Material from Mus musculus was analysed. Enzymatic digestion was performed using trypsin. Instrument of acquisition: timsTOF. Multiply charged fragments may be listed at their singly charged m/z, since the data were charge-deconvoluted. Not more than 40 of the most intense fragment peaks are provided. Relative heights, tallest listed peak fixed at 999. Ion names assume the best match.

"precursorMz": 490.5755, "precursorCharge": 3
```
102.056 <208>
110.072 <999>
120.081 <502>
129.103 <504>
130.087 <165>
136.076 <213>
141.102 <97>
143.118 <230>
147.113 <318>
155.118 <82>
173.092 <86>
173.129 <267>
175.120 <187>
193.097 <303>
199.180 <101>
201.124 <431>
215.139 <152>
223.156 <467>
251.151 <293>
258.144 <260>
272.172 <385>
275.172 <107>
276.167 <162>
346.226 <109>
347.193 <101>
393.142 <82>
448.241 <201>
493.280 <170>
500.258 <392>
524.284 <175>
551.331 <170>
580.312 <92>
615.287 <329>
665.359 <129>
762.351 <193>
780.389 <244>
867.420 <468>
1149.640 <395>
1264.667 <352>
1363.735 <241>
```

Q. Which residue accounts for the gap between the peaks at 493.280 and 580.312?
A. Between the peaks lies a gap of 87.032, matching serine (S), for which the residue mass is 87.032.

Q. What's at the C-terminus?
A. Arginine [R].

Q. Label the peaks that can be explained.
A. {"immonium H": 110.07, "immonium F": 120.08, "a2+": 223.16, "y4+": 500.26, "y5+": 615.29, "b2+": 251.15, "immonium E": 102.06, "y6+": 762.35, "y1+": 175.12, "b4+": 493.28, "y2+": 276.17, "b3-H2O+": 346.23, "b5+": 580.31}

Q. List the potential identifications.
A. HILESQFDSHTR, 99%